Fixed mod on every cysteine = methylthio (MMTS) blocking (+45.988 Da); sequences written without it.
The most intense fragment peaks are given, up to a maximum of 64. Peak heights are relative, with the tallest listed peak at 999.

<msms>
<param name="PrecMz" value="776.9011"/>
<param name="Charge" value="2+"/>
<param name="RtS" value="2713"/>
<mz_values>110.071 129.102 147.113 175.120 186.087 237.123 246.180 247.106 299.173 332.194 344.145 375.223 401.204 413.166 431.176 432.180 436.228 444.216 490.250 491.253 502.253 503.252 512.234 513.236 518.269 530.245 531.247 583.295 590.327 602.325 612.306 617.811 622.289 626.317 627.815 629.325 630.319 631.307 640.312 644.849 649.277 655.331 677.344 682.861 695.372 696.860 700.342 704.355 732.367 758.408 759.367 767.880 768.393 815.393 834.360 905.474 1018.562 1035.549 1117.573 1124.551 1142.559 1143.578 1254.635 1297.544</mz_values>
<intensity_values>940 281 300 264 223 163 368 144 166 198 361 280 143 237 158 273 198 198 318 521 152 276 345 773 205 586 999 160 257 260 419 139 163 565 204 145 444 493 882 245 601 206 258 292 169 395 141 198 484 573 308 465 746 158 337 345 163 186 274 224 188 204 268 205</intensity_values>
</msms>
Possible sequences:
1) YTAAQLHLHWGQK	90%
Monoisotopic mass: 1551.7946 Da
Precursor error: -4.5 ppm
Intensity explained: 24%
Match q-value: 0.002
Order not shown by the fragments: A3-Q5, H7-L8, G11-Q12
Fragment assignments: {"147.113": "y(1)", "332.194": "y(3)", "518.269": "y(4)", "655.331": "y(5)", "905.474": "y(7)", "1018.562": "y(8)", "644.849": "y(11)^2", "695.372": "y(12)^2", "129.102": "y(1)-18", "247.106": "b(2)-18", "630.319": "b(6)-18", "631.307": "b(6)-17", "237.123": "a(2)", "768.393": "precursor-17^2", "110.071": "immonium H"}

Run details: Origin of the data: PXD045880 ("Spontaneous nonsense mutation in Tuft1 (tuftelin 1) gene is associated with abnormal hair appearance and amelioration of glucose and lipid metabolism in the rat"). Sample from Rattus norvegicus. The study asks how a spontaneous nonsense mutation in the Tuft1 gene, found in the BXH6 recombinant inbred rat strain, affects glucose and lipid metabolism. Liver proteomes of four wild-type and four Tuft1 mutant BXH6 rats were compared by label-free DDA proteomics. Conditions of this sample: strain: BXH6 recombinant inbred; material: liver; genotype: Tuft1 nonsense mutant. The digest was prepared with trypsin. The fragmentation method was HCD, and the measurements were made on Orbitrap Exploris 480.